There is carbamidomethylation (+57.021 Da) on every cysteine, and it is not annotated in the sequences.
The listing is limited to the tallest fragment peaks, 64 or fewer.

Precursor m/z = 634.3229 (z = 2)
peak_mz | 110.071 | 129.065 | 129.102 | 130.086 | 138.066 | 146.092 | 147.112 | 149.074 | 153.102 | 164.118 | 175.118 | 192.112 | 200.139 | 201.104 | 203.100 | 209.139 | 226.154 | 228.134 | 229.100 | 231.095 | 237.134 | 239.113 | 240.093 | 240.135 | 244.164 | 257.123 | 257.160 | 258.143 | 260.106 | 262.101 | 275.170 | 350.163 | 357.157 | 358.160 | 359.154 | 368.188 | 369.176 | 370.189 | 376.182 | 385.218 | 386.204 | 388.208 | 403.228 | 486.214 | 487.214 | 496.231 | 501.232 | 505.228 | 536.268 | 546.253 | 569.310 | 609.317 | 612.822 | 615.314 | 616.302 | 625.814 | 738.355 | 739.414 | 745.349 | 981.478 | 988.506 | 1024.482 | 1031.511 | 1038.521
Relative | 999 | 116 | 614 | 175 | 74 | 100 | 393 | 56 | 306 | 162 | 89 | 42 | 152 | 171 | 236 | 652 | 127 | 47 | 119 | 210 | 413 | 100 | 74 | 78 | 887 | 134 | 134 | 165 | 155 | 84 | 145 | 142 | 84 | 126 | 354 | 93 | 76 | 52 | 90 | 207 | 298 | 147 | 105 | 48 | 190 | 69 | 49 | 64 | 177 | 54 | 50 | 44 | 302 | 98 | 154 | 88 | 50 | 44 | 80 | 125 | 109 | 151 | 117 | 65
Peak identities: 147.11 (y1 +K); 244.16 (y2 +P); 1031.51 (y8); 237.13 (b2 +HV); 496.23 (b4 +MQ); 609.32 (b5 +L); 738.36 (b6 +E); 1024.48 (b8 +K(carb)D); 129.10 (y1-H2O); 130.09 (y1-NH3); 226.15 (y2-H2O); 350.16 (b3-H2O); 209.14 (a2); 625.81 (prec-NH3²⁺); 110.07 (H immonium)
Putative IDs:
#1 HVMQLEK(carb)DPK: 90%
Modified residues: carbamylation on K7
Chemical formula: C54H90N16O17S
Calculated mass: 1266.6391 Da
Precursor mass error: -6.2 ppm
Share of listed intensity explained: 44%
Bonds covered: 6 of 9
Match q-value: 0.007
Measured neutral mass: 1266.631 Da

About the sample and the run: Sample origin: Homo sapiens. The proteins had been digested by trypsin. Fragment spectra were generated by HCD and measured on Q Exactive.